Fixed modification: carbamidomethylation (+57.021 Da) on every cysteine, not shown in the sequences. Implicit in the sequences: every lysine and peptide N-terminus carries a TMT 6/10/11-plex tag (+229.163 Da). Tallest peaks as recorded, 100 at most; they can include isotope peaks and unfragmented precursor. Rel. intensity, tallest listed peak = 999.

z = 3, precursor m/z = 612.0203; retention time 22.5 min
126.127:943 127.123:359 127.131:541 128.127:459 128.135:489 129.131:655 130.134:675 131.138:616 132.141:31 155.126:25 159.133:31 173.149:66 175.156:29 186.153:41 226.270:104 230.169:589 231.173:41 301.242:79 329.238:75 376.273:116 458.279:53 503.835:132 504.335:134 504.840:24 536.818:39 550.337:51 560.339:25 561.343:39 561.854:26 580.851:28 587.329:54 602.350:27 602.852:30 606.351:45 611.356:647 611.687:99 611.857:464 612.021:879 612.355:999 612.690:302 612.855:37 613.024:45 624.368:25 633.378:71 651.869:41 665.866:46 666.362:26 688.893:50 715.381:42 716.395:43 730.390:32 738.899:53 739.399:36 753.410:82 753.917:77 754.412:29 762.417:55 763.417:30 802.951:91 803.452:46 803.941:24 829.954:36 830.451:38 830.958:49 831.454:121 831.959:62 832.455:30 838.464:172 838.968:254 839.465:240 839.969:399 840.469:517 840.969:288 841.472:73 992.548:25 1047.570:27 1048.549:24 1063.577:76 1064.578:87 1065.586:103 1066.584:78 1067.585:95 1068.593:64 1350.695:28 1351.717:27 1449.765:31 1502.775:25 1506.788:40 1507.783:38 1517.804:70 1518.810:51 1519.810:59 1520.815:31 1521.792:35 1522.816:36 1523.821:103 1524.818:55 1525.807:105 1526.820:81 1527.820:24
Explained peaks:
126.127	reporter
127.123	reporter
127.131	reporter
128.127	reporter
128.135	reporter
129.131	reporter
130.134	reporter
131.138	reporter
132.141	reporter isotope
230.169	tag ion
231.173	tag ion isotope
301.242	a1
329.238	b1
376.273	y1
458.279	b2
504.335	y2
536.818	b5^2+
560.339	y5^2+
587.329	b3
606.351	parent-NH3^3+
612.021	parent^3+
612.355	parent^3+ isotope
612.690	parent^3+ 2nd isotope
613.024	parent^3+ 3rd isotope
624.368	y6^2+
633.378	y3
665.866	b7^2+
666.362	b7^2+ isotope
688.893	y7^2+
715.381	b4
753.410	y8^2+
753.917	y8^2+ isotope
754.412	y8^2+ 2nd isotope
762.417	y4
763.417	y4 isotope
Peptide call: VEEQKEEQK
Match confidence: 99%
Formula: C71[13C]12H139N16[15N]3O26
Theoretical neutral mass: 1833.0452 Da
Bond coverage: 8 of 8
Taxon: Homo sapiens
Precursor neutral mass: 1833.039 Da
Order not fixed by the main ion series: none

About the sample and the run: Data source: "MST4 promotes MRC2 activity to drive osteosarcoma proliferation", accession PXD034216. The material is from Homo sapiens. Sample conditions: strain: SaOS-2; material: osteosarcoma cells; tmt mix: MST4 overexpression and empty vector control, three replicates each. The enzyme used for digestion was trypsin. Acquisition details: instrument Orbitrap Fusion, fragmentation HCD.